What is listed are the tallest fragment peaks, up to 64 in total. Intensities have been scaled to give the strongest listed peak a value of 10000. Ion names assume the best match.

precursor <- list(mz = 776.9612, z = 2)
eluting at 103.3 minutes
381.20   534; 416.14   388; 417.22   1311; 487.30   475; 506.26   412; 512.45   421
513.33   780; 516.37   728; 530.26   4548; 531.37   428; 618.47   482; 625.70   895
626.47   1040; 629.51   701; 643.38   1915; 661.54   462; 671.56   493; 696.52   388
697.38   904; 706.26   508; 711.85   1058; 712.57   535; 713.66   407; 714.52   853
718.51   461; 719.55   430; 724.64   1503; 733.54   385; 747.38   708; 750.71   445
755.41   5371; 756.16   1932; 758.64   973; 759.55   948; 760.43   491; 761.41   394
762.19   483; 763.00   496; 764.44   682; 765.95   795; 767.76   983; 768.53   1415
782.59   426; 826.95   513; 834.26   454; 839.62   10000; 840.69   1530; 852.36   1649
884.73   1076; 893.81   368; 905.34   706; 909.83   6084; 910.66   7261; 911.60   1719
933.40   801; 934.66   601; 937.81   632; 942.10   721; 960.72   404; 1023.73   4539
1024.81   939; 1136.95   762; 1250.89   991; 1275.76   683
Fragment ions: 516.37 y4; 629.51 y5 +I; 839.62 y7 +PI; 910.66 y8 +A; 1023.73 y9 +L; 1250.89 y11 +NL; 661.54 y12 2+ +A; 417.22 b4; 530.26 b5 +L; 643.38 b6 +L; 714.52 b7 +A; 724.64 y6-H2O; 513.33 b5-NH3; 696.52 b7-H2O; 697.38 b7-NH3; 531.37 b5 isotope; 840.69 y7 isotope; 911.60 y8 isotope; 1024.81 y9 isotope
Shortlist:
  (carb)-STANLLAPIIVNRK, probability 80%
  other, probability 20%

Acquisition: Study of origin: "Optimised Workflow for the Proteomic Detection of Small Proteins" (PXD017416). Derived from Bacillus subtilis subsp. subtilis str. 168. Recorded for this sample: strain: 168 trp+; material: cells; extract: Lys-C digest; method: LTQ Orbitrap Elite, CID. Fragmentation technique: CID. Fragment tolerance: 0.5 m/z.